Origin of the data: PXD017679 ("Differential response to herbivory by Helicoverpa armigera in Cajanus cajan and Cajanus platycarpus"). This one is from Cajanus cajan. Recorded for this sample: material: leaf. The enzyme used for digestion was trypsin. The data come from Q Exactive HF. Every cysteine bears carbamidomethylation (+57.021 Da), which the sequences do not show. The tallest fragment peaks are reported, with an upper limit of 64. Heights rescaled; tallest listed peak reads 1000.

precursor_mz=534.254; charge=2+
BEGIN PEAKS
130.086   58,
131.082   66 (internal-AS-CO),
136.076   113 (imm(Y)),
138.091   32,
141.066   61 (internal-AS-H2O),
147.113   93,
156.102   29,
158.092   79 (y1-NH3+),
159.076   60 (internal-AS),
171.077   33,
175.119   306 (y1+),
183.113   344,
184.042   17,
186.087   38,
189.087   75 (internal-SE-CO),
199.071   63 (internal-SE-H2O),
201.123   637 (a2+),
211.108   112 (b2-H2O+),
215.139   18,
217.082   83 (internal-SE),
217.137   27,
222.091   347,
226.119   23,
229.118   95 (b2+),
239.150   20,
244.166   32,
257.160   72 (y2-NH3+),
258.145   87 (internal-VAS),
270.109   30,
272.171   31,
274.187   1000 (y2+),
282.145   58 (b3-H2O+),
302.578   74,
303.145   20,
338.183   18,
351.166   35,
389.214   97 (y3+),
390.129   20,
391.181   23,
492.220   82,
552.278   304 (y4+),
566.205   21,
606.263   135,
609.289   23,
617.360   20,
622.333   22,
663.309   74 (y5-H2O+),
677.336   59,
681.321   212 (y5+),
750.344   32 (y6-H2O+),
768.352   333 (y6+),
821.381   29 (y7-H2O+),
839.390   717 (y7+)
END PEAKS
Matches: {"EVASEYDVR": 0.99}
PTMs: none; Formula: C45H70N12O18; Theoretical neutral mass: 1066.4931 Da; Share of listed intensity explained: 73%; Backbone bonds with an ion: 7 of 8; Organism: Cajanus cajan; Precursor neutral mass: 1066.493 Da; Residues the ladder does not order: E1-V2